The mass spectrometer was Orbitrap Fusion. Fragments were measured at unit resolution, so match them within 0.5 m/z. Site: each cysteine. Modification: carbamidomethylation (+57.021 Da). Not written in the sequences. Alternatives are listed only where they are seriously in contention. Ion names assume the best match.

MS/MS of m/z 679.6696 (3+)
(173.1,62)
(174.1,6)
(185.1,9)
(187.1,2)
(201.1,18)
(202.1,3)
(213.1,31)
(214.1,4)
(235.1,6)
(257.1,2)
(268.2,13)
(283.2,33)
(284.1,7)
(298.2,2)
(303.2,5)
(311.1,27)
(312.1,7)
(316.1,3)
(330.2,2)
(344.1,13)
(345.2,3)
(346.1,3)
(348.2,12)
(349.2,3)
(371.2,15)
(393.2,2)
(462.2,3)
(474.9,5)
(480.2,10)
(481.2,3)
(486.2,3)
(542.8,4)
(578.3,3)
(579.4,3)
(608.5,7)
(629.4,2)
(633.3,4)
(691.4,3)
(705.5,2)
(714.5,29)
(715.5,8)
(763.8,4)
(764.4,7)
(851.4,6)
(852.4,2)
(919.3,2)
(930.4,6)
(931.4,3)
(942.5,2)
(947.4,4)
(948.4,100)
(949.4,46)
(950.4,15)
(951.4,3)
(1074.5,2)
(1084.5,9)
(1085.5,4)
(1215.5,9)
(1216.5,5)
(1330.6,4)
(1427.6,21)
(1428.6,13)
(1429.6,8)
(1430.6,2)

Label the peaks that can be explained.
185.1: y1; 371.2: y3; 486.2: y4; 633.3: y5; 764.4: y6; 851.4: y7; 948.4: y8; 474.9: y8^2; 1084.5: y9; 542.8: y9^2; 1215.5: y10; 608.5: y10^2; 1330.6: y11; 1427.6: y12; 714.5: y12^2; 763.8: y13^2; 201.1: b2; 348.2: b3; 930.4: y8-H2O; 330.2: b3-H2O; 173.1: a2; 852.4: y7 iso1; 949.4: y8 iso1; 1085.5: y9 iso1; 1216.5: y10 iso1; 1428.6: y12 iso1

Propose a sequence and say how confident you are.
SIFYVPDMK(+8)PSMFDVSR(+10) 99%

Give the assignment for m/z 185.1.
m/z 185.1 is y1: the last residue (R), charge 1+.

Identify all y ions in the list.
y1, y3, y4, y5, y6, y7, y8, y9, y10, y11, y12 and y13.